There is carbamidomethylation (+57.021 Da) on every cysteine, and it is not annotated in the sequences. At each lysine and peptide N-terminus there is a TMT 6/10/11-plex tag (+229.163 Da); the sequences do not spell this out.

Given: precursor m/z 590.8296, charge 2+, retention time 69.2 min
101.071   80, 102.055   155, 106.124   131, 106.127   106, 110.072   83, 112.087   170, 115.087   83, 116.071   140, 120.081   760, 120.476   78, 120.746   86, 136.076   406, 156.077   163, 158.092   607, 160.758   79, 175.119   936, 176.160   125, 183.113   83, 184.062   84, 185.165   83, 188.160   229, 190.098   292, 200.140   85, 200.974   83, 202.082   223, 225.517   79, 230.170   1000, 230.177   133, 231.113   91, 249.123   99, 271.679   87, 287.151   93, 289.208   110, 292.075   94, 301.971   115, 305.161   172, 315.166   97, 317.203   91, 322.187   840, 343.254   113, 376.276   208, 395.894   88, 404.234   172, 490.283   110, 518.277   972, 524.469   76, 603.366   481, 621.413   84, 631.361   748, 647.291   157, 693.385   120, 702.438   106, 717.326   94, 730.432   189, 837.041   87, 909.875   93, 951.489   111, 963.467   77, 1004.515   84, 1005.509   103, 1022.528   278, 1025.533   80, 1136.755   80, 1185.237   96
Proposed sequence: SSNLVEFR
Est. probability: 99%
Alternative assignments: none close
Modified residues: only the fixed ones; Calculated mass: 1179.6451 Da; Share of listed intensity explained: 60%; Bonds covered: 7 of 7; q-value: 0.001; Source protein: Proteasomal ubiquitin receptor ADRM1 homolog (Rpn13, Q7K2G1); Location: 14-21; Peptide ends: one end was not made by the enzyme
Explained peaks:
mz,ion
102.055,E immonium
112.087,R-NH3 immonium
120.081,F immonium
158.092,y_1-NH3
175.119,y_1
202.082,internal SN
230.170,cleaved tag
289.208,a_1
305.161,y_2-NH3
315.166,internal SNL
317.203,b_1
322.187,y_2
404.234,b_2
490.283,a_3
518.277,b_3
603.366,a_4
631.361,b_4
702.438,a_5
730.432,b_5

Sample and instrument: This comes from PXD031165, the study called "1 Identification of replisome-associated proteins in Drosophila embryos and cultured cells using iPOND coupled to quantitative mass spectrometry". The biological material was derived from Drosophila melanogaster. Recorded for this sample: material: whole embryos; time: 3-5 h after egg laying (post-MZT); extract: iPOND streptavidin pull-down of EdU-labelled nascent chromatin; multiplexed conditions: EdU pulse and thymidine chase replicates. The sample was digested using trypsin. How were the ions fragmented? By HCD.